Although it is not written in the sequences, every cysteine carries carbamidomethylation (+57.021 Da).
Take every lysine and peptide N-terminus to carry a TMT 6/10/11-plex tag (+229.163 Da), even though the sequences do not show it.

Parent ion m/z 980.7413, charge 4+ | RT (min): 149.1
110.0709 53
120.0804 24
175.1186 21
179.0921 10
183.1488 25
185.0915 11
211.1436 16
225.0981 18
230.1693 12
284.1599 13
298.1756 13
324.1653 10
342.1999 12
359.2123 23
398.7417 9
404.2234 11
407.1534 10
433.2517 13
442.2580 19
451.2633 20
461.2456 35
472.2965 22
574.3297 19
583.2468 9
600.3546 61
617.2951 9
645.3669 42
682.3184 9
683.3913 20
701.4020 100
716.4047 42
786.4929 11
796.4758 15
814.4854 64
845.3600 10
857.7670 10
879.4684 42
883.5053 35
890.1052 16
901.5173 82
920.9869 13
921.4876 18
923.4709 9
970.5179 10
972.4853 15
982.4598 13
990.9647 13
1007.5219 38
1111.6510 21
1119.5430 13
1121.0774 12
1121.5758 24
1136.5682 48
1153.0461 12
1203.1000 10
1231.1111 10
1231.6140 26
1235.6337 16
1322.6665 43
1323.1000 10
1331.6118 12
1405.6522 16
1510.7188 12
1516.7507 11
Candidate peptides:
#1 ELQTISPLFSGDVSHVWDYGHSVEQYAALGGTAR, confident, 99%
PTMs: only the fixed ones
Mass error: -0.5 ppm
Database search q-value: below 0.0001
Protein match: Argininosuccinate lyase (ASL, A0ABI7XXS6)
Protein's organism: Felis catus
Neutral mass: 3918.936 Da
Order taken from the database: P7-L8, S10-H15, W17-D18, G31-A33
Peak labels:
110.0709 53 Imm-H
120.0804 24 Imm-F
175.1186 21 y1
179.0921 10 n/a
183.1488 25 internal-PL-CO
185.0915 11 internal-SP
211.1436 16 internal-PL
225.0981 18 internal-SH
230.1693 12 whole tag
284.1599 13 n/a
298.1756 13 internal-ISP
324.1653 10 internal-VSH
342.1999 12 n/a
359.2123 23 b1
398.7417 9 n/a
404.2234 11 y4
407.1534 10 internal-FSGD
433.2517 13 n/a
442.2580 19 n/a
451.2633 20 n/a
461.2456 35 y5
472.2965 22 b2
574.3297 19 y6
583.2468 9 n/a
600.3546 61 b3
617.2951 9 internal-PLFSGD
645.3669 42 y7
682.3184 9 n/a
683.3913 20 b4-H2O
701.4020 100 b4
716.4047 42 y8
786.4929 11 a5
796.4758 15 b5-H2O
814.4854 64 b5
845.3600 10 n/a
857.7670 10 n/a
879.4684 42 y9
883.5053 35 b6-H2O
890.1052 16 n/a
901.5173 82 b6
920.9869 13 b15++
921.4876 18 b15++ M+1
923.4709 9 n/a
970.5179 10 b16++
972.4853 15 n/a
982.4598 13 n/a
990.9647 13 y18++
1007.5219 38 y10
1111.6510 21 b8
1119.5430 13 y11-NH3
1121.0774 12 b18++
1121.5758 24 b18++ M+1
1136.5682 48 y11
1153.0461 12 n/a
1203.1000 10 n/a
1231.1111 10 b20++
1231.6140 26 b20++ M+1
1235.6337 16 y12
1322.6665 43 y13
1323.1000 10 y25-NH3++
1331.6118 12 y25++
1405.6522 16 n/a
1510.7188 12 n/a
1516.7507 11 y15

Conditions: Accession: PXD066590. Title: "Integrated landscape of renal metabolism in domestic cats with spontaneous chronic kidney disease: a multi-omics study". The material is from Felis catus. Sample details: material: kidney cortex. Peptides were produced with trypsin as the protease. Instrument = Orbitrap Fusion Lumos.